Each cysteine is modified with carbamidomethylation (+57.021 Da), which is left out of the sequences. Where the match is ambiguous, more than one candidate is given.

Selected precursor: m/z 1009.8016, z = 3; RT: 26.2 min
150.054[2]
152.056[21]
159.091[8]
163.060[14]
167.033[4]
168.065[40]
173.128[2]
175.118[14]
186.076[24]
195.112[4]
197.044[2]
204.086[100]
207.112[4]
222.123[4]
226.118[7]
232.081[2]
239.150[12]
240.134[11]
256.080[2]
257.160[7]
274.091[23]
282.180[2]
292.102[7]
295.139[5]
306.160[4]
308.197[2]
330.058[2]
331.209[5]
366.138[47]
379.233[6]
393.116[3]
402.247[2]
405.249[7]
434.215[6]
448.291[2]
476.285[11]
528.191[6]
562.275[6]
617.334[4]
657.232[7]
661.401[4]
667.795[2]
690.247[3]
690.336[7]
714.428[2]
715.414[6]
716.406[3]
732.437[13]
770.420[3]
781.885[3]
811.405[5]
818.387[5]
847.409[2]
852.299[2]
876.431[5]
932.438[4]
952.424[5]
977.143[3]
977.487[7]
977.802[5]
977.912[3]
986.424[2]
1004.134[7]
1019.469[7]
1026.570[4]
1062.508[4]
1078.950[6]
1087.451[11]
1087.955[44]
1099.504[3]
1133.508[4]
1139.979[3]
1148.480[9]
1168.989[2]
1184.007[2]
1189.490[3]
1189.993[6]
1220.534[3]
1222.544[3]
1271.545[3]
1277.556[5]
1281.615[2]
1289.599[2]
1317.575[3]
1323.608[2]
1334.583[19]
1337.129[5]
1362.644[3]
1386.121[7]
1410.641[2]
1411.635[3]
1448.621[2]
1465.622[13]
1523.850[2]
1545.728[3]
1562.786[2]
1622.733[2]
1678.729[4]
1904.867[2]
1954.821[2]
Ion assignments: 175.118 -> y1 +R, 306.160 -> y2 +M, 434.215 -> y3 +Q, 562.275 -> y4 +Q, 690.336 -> y5 +Q, 818.387 -> y6 +Q, 932.438 -> y7 +N, 1019.469 -> y8 +S, 1133.508 -> y9 +N, 1220.534 -> y10 +S, 1277.556 -> y11 +G, 1334.583 -> y12 +G, 667.795 -> y12++, 1465.622 -> y13 +M, 1678.729 -> y16 +GGV, 952.424 -> y18++ +PQ, 1148.480 -> y21++ +PQS[+79.9663], 1184.007 -> y22++ +A, 1386.121 -> y26++, 257.160 -> b2 +KQ, 661.401 -> b6, 331.209 -> b6++, 732.437 -> b7 +A, 1562.786 -> b15, 781.885 -> b15++, 847.409 -> b16++ +M, 1099.504 -> y21-H3PO4++, 1139.979 -> y21-NH3++, 1337.129 -> y26-H3PO4++, 239.150 -> b2-H2O, 240.134 -> b2-NH3, 714.428 -> b7-H2O, 715.414 -> b7-NH3, 1026.570 -> b10-H3PO4, 1545.728 -> b15-NH3, 977.143 -> prec-H3PO4+++, 1004.134 -> prec-NH3+++, 282.180 -> internal PLA, 308.197 -> internal PPL, 379.233 -> internal PPLA, 393.116 -> internal PQS[+79.9663], 405.249 -> internal PPPL, 476.285 -> internal PPPLA
Matches:
- KQPPPLAPQS[+79.9663]PQGGVMGGSNSNQQQQMR [firm]
Mods: phosphorylation on S10
Elemental formula: C121H200N41O44PS2
Explained intensity: 34%
Cleavages seen: 18 of 27
Termini: one end was not made by the enzyme
Stretches of unproven order: K1-Q2, P3-L6, P8-S10, P11-Q12, G13-V15

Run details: Peptides were produced with trypsin as the protease. Note that fragmentation was by HCD.